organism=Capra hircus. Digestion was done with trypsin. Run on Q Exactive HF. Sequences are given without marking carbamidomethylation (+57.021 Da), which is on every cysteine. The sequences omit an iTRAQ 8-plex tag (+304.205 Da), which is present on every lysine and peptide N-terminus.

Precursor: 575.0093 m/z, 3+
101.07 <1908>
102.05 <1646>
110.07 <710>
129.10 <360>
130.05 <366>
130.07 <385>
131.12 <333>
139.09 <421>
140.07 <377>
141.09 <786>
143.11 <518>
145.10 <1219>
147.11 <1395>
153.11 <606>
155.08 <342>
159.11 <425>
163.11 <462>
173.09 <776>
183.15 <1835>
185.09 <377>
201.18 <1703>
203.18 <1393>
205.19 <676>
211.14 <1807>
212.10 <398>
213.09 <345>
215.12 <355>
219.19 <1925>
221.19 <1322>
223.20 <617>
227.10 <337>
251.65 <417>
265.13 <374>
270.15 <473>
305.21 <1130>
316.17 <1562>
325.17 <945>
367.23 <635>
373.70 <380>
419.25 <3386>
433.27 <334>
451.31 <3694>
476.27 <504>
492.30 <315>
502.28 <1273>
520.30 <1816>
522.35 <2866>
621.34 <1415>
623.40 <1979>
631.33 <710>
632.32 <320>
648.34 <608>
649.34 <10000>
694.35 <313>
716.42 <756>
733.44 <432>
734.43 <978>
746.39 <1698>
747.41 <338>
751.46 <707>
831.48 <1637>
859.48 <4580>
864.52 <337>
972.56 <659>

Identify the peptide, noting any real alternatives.
NTEPLIQTAK
Confidence: 99%

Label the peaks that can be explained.
451.31 y1
522.35 y2
623.40 y3
751.46 y4
419.25 b1
520.30 b2
649.34 b3
746.39 b4
859.48 b5
972.56 b6
733.44 y4-H2O
734.43 y4-NH3
367.23 y4-H2O²⁺
502.28 b2-H2O
631.33 b3-H2O
632.32 b3-NH3
492.30 a2
621.34 a3
831.48 a5
155.08 int(TA-H2O)
173.09 int(TA)
183.15 int(PL-CO)
211.14 int(PL)
227.10 int(EP)
101.07 imm(Q)
102.05 imm(E)
305.21 whole tag

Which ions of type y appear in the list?
y1, y2, y3 and y4.

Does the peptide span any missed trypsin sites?
None were missed.